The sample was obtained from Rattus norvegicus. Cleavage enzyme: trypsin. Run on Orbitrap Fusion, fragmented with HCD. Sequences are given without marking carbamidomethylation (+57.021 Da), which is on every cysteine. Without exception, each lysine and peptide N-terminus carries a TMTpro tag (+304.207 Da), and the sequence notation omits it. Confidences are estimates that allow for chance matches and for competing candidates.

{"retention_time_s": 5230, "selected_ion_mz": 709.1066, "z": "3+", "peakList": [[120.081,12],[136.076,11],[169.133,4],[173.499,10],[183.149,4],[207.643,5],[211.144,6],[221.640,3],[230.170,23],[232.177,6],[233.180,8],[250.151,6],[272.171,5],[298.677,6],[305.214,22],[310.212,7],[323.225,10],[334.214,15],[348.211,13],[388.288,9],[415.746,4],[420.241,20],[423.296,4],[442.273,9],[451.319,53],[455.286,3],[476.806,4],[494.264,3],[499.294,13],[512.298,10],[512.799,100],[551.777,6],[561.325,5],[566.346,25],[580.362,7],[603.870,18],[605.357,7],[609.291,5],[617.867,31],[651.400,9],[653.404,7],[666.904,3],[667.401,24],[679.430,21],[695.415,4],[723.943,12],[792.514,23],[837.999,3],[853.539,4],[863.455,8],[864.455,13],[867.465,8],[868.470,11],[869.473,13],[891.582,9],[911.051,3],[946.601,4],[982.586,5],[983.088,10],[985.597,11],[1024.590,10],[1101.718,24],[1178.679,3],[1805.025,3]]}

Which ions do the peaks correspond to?
y1 +K at 451.319, y2 +D at 566.346, y3 +L at 679.430, y4 +L at 792.514, y5 +V at 891.582, y7 +PL at 1101.718, y10²⁺ +GKD at 853.539, b1 +D at 420.241, b3²⁺ +GK at 455.286, b4 +D at 1024.590, b4²⁺ at 512.799, b5²⁺ +P at 561.325, b6²⁺ +L at 617.867, b7²⁺ +V at 667.401, b8²⁺ +L at 723.943, b10²⁺ +LD at 837.999, int(PL-CO) at 183.149, int(PL) at 211.144, int(PLV) at 310.212, int(PLVL) at 423.296, int(GKD) at 605.357, cleaved tag at 305.214

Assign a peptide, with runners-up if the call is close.
1) DGKDPLVLLDK: 99%

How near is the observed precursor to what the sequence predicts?
Compared with the calculated m/z (709.1065), the error amounts to +0.2 ppm.

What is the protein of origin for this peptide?
Reticulon-3 (Rtn3, Q6RJR6), residues 96 to 106.

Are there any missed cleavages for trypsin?
1 altogether: after K3.

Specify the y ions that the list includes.
y1, y2, y3, y4, y5, y7 and y10.